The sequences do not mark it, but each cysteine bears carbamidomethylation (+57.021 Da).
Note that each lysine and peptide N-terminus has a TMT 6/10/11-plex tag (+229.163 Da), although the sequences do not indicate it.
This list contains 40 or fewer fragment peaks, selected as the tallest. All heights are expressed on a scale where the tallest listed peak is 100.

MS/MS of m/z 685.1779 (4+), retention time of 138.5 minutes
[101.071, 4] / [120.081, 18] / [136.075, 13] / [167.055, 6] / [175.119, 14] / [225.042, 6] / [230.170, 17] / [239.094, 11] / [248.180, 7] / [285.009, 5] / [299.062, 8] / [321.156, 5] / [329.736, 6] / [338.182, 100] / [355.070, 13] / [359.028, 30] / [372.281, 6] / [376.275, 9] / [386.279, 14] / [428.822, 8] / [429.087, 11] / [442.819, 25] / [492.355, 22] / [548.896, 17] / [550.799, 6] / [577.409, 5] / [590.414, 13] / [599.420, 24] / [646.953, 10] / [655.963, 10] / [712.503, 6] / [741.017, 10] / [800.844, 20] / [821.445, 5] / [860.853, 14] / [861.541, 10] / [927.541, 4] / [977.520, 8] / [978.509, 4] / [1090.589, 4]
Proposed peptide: AKLLVLTLLGLGLAFFRDYR
Conf.: 99%
PTMs: only the fixed ones
Calculated mass: 2736.6824 Da
Precursor error: +0.0 ppm
Share of listed intensity explained: 66%
Cleavages seen: 11 of 19
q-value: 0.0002
Organism: Bos taurus
Precursor neutral mass: 2736.682 Da
Order not fixed by the main ion series: A1-K2, L11-D18
Ions assigned: {"338.182": "y2+", "442.819": "b4++", "599.420": "b7++", "492.355": "b5++", "800.844": "b18+++", "120.081": "immonium F", "548.896": "b6++", "230.170": "cleaved tag", "175.119": "y1+", "386.279": "b3++", "136.075": "immonium Y", "590.414": "b7-H2O++", "741.017": "b10++", "646.953": "b8-H2O++", "655.963": "b8++", "712.503": "b9++", "329.736": "b2++", "321.156": "y2-NH3+", "927.541": "y16++"}

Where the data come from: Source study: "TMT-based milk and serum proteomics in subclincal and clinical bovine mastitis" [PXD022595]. The sample was taken from Bos taurus. Recorded for this sample: material: serum. enzyme=trypsin. Acquisition was done on Q Exactive.